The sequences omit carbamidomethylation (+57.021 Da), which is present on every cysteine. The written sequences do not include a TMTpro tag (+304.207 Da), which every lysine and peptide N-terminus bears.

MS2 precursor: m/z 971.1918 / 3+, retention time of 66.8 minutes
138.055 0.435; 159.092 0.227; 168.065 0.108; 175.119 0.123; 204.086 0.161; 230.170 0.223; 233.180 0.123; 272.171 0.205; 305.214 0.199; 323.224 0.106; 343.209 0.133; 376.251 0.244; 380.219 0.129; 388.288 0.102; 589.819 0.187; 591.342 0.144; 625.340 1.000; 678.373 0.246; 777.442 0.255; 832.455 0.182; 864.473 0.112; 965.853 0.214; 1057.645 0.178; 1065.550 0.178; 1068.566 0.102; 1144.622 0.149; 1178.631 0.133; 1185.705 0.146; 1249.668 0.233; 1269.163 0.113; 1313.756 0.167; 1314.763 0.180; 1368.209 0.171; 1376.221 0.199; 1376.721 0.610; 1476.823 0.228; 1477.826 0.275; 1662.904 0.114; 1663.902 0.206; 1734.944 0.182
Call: ASQSVSSNLAWYQQKPGQAPR
Probability: 99%
Formula: C116[13C]14H205N33[15N]4O38
Bond coverage: 16 of 20
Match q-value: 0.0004
Identified fragments: imm W (159.092); y1 (175.119); y2 (272.171); tag ion (305.214); y3 (343.209); b1 (376.251); b3 (591.342); y6 (625.340); b4 (678.373); b5 (777.442); b6 (864.473); y7 (1057.645); b8 (1065.550); b9 (1178.631); y8 (1185.705); b10 (1249.668); y9 (1313.756); y9 isotope (1314.763); y10 (1476.823); y10 isotope (1477.826); y11 (1662.904); y11 isotope (1663.902)

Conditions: Organism: Homo sapiens. Digestion was done with trypsin. How were the spectra acquired? On Orbitrap Exploris 480, using HCD.